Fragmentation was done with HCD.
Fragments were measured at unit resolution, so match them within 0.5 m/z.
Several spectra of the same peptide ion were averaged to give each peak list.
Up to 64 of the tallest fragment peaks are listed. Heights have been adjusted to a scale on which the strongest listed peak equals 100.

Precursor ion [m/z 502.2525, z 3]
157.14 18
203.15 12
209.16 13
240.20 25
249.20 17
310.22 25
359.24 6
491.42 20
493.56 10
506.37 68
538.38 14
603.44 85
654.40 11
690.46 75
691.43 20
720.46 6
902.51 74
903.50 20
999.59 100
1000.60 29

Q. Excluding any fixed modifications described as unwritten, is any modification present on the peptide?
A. None.

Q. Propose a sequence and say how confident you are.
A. FTEKPPDSPAYPR [99%]

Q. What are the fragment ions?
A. 999.59 is y9 or b9 | 603.44 is y5 or b5 | 690.46 is y6 | 902.51 is y8 or b8 | 506.37 is y4 or b4 | 691.43 is y6 iso1 | 491.42 is b9-H2O++ or y9-H2O++ | 157.14 is y1-H2O | 249.20 is b2

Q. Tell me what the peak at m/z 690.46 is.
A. Identity of m/z 690.46: y6 - the last 6 residues (SPAYPR), charge 1+.

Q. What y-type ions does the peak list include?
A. y6.